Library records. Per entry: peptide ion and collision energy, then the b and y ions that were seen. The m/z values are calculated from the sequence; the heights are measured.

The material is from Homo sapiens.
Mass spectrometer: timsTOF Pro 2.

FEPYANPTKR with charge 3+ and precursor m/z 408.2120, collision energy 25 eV
277.118 25 b2
303.214 27 y2
404.262 59 y3
425.233 30 y7^2+
473.759 57 y8^2+
501.314 82 y4
537.234 22 b4
538.280 40 y9^2+
608.271 4 b5
615.357 56 y5
686.394 100 y6
849.458 39 y7

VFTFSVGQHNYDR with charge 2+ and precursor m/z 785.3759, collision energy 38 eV
247.144 30 b2
348.192 26 b3
453.209 30 y3
567.252 13 y4
582.292 11 b5
681.361 11 b6
704.311 28 y5
832.370 16 y6
866.441 25 b8
889.391 100 y7
988.460 52 y8
1003.500 33 b9
1075.492 22 y9
1117.542 17 b10
1222.560 31 y10
1323.608 27 y11

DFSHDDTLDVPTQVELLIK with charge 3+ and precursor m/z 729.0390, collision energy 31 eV
466.193 57 b8^2+
486.365 39 y4
520.821 100 y9^2+
523.707 45 b9^2+
570.355 51 y10^2+
573.241 27 b10^2+
615.408 32 y5
672.291 38 b12^2+
714.476 28 y6
717.247 27 b6
736.320 37 b13^2+
818.295 6 b7
842.535 37 y7
850.376 13 b15^2+
906.918 18 b16^2+
931.379 6 b8
943.582 27 y8
963.460 26 b17^2+
1040.635 33 y9
1046.406 34 b9
1145.475 57 b10
1254.730 29 y11

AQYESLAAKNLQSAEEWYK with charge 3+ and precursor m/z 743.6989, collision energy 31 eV
363.166 44 b3
481.751 18 b9^2+
492.209 19 b4
496.255 16 y3
520.738 16 y8^2+
577.280 23 y9^2+
579.241 11 b5
625.298 34 y4
659.344 34 b12^2+
692.325 20 b6
698.349 40 y11^2+
702.859 16 b13^2+
733.867 40 y12^2+
738.378 17 b14^2+
754.341 4 y5
763.362 19 b7
769.386 64 y13^2+
802.899 17 b15^2+
825.378 12 y6
825.928 20 y14^2+
834.399 8 b8
867.421 11 b16^2+
869.444 57 y15^2+
912.410 8 y7
933.965 24 y16^2+
962.494 16 b9
1015.497 100 y17^2+
1040.468 11 y8
1076.537 12 b10
1079.526 13 y18^2+
1189.621 21 b11
1267.595 8 y10
1404.712 12 b13

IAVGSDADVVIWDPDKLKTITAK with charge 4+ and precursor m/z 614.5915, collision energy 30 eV
218.150 36 y2
284.197 13 b3
319.198 23 y3
341.218 24 b4
428.250 25 b5
432.282 29 y4
451.805 40 y8^2+
509.319 42 y9^2+
533.329 31 y5
543.277 11 b6
557.845 63 y10^2+
614.314 32 b7
615.359 34 y11^2+
661.424 24 y6
708.398 99 y12^2+
729.341 55 b8
764.940 65 y13^2+
774.508 6 y7
814.475 100 y14^2+
828.410 74 b9
864.009 46 y15^2+
902.603 31 y8
921.522 42 y16^2+
927.478 38 b10
957.041 30 y17^2+
1014.554 34 y18^2+
1017.630 28 y9
1058.070 37 y19^2+
1086.581 13 y20^2+
1114.683 32 y10
1229.710 23 y11
1415.789 12 y12

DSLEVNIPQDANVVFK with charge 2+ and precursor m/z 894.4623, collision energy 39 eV
203.066 67 b2
294.181 33 y2
316.150 28 b3
393.250 33 y3
445.193 73 b4
544.261 93 b5
606.361 24 y5
658.304 47 b6
677.398 35 y6
771.388 100 b7
792.425 33 y7
868.441 19 b8
920.484 47 y8
1017.536 97 y9
1130.620 34 y10
1244.663 65 y11
1343.732 29 y12
1395.675 8 b13

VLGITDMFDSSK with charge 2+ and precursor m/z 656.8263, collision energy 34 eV
213.160 17 b2
234.145 20 y2
270.181 21 b3
321.177 21 y3
383.265 17 b4
436.204 16 y4
484.313 6 b5
583.272 18 y5
599.340 12 b6
714.313 22 y6
829.340 24 y7
877.449 14 b8
930.387 57 y8
992.476 3 b9
1043.471 3 y9
1100.493 100 y10
1213.577 19 y11

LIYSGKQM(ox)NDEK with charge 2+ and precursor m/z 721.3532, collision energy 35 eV
391.182 70 y3
477.271 73 b4
505.225 16 y4
652.261 100 y5
662.387 57 b6
780.319 56 y6
790.446 60 b7
937.481 69 b8
965.436 55 y8
1051.524 40 b9
1052.468 31 y9
1166.551 65 b10
1215.531 30 y10

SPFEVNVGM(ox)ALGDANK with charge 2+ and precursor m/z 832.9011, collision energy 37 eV
261.156 56 y2
447.220 93 y4
461.203 100 b4
504.241 64 y5
560.271 22 b5
674.314 44 b6
688.362 23 y7
773.383 25 b7
835.398 31 y8
892.419 47 y9
991.488 34 y10
1048.477 43 b10
1105.531 21 y11
1204.599 41 y12
1404.646 19 b14

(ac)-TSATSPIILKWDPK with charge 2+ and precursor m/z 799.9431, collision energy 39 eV
231.098 40 b2
244.166 100 y2
302.135 27 b3
359.193 23 y3
403.182 48 b4
490.214 39 b5
545.272 96 y4
587.267 48 b6
673.367 36 y5
700.351 36 b7
786.451 42 y6
813.435 49 b8
899.535 29 y7
926.519 8 b9
1012.619 34 y8
1054.614 35 b10
1109.672 76 y9
1196.704 45 y10
1240.694 20 b11
1297.751 33 y11
1355.721 39 b12

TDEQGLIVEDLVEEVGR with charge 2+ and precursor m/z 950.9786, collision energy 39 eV
460.251 71 y4
589.294 66 y5
644.289 71 b6
688.362 73 y6
757.373 65 b7
856.441 65 b8
916.473 24 y8
985.484 100 b9
1045.516 87 y9
1144.584 27 y10
1213.595 62 b11
1257.668 29 y11
1427.774 28 y13

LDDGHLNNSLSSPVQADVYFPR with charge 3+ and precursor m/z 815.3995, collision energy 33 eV
272.172 65 y2
419.240 24 y3
483.717 59 b9^2+
498.251 51 y8^2+
538.226 55 b5
540.259 77 b10^2+
582.303 63 y4
596.311 65 y10^2+
627.291 38 b12^2+
639.828 52 y11^2+
681.372 43 y5
683.344 66 y12^2+
725.352 44 b14^2+
739.886 73 y13^2+
765.353 10 b7
789.381 100 b15^2+
796.399 56 y6
824.900 63 b16^2+
867.436 64 y7
882.413 55 b17^2+
931.948 50 b18^2+
966.428 57 b9
995.495 62 y8
1013.479 50 b19^2+
1079.512 10 b10
1087.013 54 b20^2+
1108.540 74 y20^2+
1166.544 55 b11
1191.616 62 y10
1253.576 45 b12
1278.648 65 y11